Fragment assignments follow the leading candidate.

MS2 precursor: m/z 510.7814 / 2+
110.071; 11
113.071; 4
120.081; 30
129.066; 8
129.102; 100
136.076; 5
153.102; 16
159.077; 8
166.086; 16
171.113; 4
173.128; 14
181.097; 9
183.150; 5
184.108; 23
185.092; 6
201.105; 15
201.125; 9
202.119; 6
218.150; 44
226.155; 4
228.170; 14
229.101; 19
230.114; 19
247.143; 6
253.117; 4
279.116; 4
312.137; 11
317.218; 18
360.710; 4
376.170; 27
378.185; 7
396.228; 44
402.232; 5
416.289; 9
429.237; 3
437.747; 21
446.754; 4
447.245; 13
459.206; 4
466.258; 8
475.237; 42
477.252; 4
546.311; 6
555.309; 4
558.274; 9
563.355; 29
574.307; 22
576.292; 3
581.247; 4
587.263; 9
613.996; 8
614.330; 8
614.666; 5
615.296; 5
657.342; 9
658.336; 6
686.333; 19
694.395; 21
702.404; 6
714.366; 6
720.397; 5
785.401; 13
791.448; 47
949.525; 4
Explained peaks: 218.15: y2 +KA, 317.22: y3 +V, 416.29: y4 +V, 563.36: y5 +F, 694.40: y6 +M, 791.45: y7 +P, 396.23: y7++, 446.75: y8++ +T, 949.53: y9 +G, 129.07: b2 +AG, 230.11: b3 +T, 466.26: b9++, 201.13: y2-NH3, 437.75: y8-H2O++, 587.26: b6-H2O, 686.33: b7-H2O, 785.40: b8-H2O, 202.12: a3, 159.08: int. GT, 201.11: int. PM-CO, 228.17: int. VK, 229.10: int. PM, 247.14: int. FV, 279.12: int. MF, 376.17: int. PMF, 378.19: int. MFV, 475.24: int. PMFV, 477.25: int. MFVV, 574.31: int. PMFVV, 702.40: int. PMFVVK, 120.08: immonium F
Best hit: AGTPMFVVKA (prob. 0.99)
Formula: C47H77N11O12S
Matched intensity: 61%
Backbone bonds with an ion: 9 of 9
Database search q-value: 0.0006
Observed mass: 1019.548 Da
Order not shown by the fragments: none

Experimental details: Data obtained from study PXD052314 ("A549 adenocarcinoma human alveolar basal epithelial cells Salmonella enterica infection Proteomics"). Species in the dataset: Escherichia coli and Homo sapiens. The sample: strain: A549; material: cells. Measurement was carried out with no protease digestion. Instrument: Orbitrap Exploris 480, HCD.